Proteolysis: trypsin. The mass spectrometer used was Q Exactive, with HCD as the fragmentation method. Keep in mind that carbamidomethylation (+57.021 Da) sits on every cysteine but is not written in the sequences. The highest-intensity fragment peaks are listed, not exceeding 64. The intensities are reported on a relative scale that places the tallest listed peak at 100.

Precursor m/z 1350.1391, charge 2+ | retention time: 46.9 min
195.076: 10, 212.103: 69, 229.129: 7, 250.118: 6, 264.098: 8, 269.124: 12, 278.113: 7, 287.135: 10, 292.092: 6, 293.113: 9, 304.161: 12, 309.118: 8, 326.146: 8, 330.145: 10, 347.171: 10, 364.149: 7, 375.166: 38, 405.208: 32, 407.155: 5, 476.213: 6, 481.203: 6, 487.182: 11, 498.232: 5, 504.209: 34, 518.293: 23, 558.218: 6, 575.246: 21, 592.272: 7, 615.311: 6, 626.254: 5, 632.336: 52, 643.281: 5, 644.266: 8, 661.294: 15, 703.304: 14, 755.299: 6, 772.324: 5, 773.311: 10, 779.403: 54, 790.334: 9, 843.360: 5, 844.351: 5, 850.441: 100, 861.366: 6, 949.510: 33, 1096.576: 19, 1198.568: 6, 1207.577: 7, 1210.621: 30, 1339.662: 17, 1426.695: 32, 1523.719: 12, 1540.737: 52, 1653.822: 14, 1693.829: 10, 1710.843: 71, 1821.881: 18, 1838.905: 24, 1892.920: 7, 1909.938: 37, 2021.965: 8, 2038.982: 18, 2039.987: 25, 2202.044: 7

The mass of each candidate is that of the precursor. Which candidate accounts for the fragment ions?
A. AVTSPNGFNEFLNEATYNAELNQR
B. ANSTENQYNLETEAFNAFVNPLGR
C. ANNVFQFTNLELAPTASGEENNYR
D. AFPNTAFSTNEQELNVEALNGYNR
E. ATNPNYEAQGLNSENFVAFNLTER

E - ATNPNYEAQGLNSENFVAFNLTER. Per candidate, the matched b and y ions number 0 for A, 0 for B, 0 for C, 0 for D and 23 for E.

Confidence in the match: 0.99
Fragment annotation:
850.441	y(7)
1710.843	y(15)
212.103	internal-NP
779.403	y(6)
1540.737	y(13)
632.336	y(5)
375.166	internal-PNY
1909.938	y(17)
504.209	internal-PNYE
949.510	y(8)
1426.695	y(12)
405.208	y(3)
1210.621	y(10)
2039.987	y(18) M+1
1838.905	y(16)
518.293	y(4)
575.246	internal-PNYEA
1096.576	y(9)
2038.982	y(18)
1821.881	y(16)-NH3
1339.662	y(11)
661.294	b(6)
1653.822	y(14)
703.304	internal-PNYEAQ
304.161	y(2)
269.124	b(3)-H2O
1523.719	y(13)-NH3
287.135	b(3)
773.311	b(7)-NH3
1693.829	y(15)-NH3
293.113	internal-YE
790.334	b(7)
644.266	b(6)-NH3
326.146	internal-NPN
2021.965	y(18)-NH3
2202.044	y(19)
1892.920	y(17)-NH3
364.149	internal-YEA
278.113	internal-NY
615.311	y(5)-NH3
250.118	internal-NY-CO
481.203	b(5)-NH3
1198.568	y(21)-NH3^2+
861.366	b(8)
844.351	b(8)-NH3
407.155	internal-NYE
498.232	b(5)
772.324	b(7)-H2O
843.360	b(8)-H2O
643.281	b(6)-H2O